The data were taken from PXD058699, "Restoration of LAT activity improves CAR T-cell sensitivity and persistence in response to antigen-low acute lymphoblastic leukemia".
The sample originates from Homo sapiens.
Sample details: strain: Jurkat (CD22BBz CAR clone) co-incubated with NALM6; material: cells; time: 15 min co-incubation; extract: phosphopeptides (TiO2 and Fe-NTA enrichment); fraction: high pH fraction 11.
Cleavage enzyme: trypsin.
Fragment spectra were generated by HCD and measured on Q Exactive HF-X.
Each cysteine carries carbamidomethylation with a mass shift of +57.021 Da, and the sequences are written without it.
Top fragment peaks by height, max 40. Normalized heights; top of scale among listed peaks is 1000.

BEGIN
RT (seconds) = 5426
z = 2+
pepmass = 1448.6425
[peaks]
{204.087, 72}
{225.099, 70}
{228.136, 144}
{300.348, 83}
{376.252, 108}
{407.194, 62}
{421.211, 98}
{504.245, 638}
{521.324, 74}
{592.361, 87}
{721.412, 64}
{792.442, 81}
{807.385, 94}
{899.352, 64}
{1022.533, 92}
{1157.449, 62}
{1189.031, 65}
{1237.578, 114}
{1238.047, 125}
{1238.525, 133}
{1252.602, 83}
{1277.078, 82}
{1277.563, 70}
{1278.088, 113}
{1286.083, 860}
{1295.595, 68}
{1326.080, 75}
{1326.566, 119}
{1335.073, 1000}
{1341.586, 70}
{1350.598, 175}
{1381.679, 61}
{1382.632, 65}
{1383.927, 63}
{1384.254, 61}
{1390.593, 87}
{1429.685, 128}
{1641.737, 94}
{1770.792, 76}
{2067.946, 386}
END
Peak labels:
| m/z | ion |
|---|---|
| 521.324 | y4 |
| 592.361 | y5 +A |
| 721.412 | y6 +E |
| 792.442 | y7 +A |
| 1022.533 | y9 +TE |
| 1381.679 | y12 +ETE |
| 1641.737 | y14 +EM |
| 1770.792 | y15 +E |
| 2067.946 | y18 +PAE |
| 1335.073 | y23^2 |
| 228.136 | b2 +VQ |
| 1189.031 | y21-98^2 |
| 1237.578 | y22-98^2 |
| 1277.563 | y22-18^2 |
| 1286.083 | y23-98^2 |
| 1326.080 | y23-18^2 |
| 1326.566 | y23-17^2 |
| 1390.593 | y24-17^2 |
| 421.211 | internal PPPE |
Peptide candidates:
1. VQPPPET[Phospho]PAEEEMETETEAEALQEK[Label:2H(4)] (prob. 0.99)
Modifications: phosphorylation on T7 and a SILAC label on K25
Chemical formula: C118H183[2H]4N28O52PS
Theoretical neutral mass: 2895.2559 Da
Matched intensity: 60%
Backbone bonds with an ion: 10 of 24
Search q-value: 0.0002
From protein: Proline-, glutamic acid- and leucine-rich protein 1 (PELP1, Q8IZL8)
Protein positions: 1076-1100
Neutral mass: 2895.270 Da
Order not shown by the fragments: V1-Q2, P3-T7, P8-E10, E12-M13, E14-E16, T17-E18, L22-K25